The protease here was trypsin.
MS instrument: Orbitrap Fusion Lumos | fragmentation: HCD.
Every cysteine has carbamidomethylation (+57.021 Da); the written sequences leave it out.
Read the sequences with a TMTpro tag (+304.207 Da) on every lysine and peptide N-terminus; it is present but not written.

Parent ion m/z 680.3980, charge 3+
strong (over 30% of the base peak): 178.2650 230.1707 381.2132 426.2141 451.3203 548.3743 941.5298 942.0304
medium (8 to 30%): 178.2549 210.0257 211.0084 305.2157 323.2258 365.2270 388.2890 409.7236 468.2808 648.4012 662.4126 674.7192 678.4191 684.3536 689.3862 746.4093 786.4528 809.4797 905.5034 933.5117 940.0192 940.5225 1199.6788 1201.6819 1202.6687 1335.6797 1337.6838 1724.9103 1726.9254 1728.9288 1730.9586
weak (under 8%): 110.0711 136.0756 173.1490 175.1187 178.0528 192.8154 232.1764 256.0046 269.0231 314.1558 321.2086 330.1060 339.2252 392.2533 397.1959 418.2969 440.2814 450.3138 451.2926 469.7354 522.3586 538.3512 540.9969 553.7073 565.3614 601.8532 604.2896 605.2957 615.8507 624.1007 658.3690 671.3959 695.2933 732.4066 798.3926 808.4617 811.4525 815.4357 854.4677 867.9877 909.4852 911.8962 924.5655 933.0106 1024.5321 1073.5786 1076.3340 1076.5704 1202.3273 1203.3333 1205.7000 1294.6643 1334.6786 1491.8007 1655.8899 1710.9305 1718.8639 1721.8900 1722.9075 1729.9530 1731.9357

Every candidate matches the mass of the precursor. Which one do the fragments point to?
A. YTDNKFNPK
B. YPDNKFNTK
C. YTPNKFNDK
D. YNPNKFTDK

A

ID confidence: almost certain, 99%
Assigned peaks: 136.0756 = imm(Y) | 305.2157 = cleaved tag | 440.2814 = a(1) | 451.3203 = y(1) | 468.2808 = b(1) | 548.3743 = y(2) | 615.8507 = b(5)^2+ | 662.4126 = y(3) | 674.7192 = precursor-NH3^3+ | 678.4191 = y(6)^2+ | 684.3536 = b(3) | 689.3862 = b(6)^2+ | 746.4093 = b(7)^2+ | 786.4528 = y(8)^2+ | 798.3926 = b(4) | 808.4617 = internal NKFN | 809.4797 = y(4) | 1491.8007 = b(7)